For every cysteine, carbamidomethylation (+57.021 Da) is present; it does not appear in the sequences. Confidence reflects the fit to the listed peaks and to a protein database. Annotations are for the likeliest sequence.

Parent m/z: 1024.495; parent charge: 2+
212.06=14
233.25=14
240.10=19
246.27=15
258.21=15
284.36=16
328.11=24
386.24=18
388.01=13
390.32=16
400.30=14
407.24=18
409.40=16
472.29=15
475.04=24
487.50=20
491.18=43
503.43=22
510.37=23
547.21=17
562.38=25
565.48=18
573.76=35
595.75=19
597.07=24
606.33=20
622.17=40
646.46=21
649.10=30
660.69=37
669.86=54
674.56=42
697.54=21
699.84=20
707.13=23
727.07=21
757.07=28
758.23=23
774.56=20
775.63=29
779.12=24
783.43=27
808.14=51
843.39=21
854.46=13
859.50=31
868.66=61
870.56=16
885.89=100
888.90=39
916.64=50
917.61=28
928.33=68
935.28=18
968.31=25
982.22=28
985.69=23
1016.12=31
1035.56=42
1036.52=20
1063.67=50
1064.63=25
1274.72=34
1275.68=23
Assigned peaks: 233.25: b2-H2O, 258.21: y2-H2O, 386.24: y3-H2O, 390.32: b3-NH3, 407.24: b3, 491.18: y4, 562.38: y5, 646.46: a6, 674.56: b6, 774.56: y7, 859.50: b8, 870.56: y8-H2O, 916.64: b9, 917.61: b9 iso1, 985.69: y9, 1063.67: b10, 1064.63: b10 iso1, 1274.72: b12, 1275.68: b12 iso1
Sequence: SYRVPAANGFPNPDASQEK, probability 99%
Modified residues: none | Elemental formula: C89H134N26O30 | Bonds covered: 8 of 18 | Neutral mass: 2046.975 Da | Order not fixed by the main ion series: S1-R3, V4-A6, A7-N8, P11-N12, P13-D14, S16-K19

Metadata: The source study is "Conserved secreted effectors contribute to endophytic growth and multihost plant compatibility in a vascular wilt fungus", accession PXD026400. Organism: Fusarium oxysporum f. sp. lycopersici 4287. Conditions of this sample: strain: 4287; extract: secreted proteins, 3 kDa cutoff concentrate, in-gel trypsin digest. The proteins were cleaved with trypsin. Instrument of acquisition: LTQ Orbitrap Elite. MS2 resolution: low (0.5 m/z tolerance).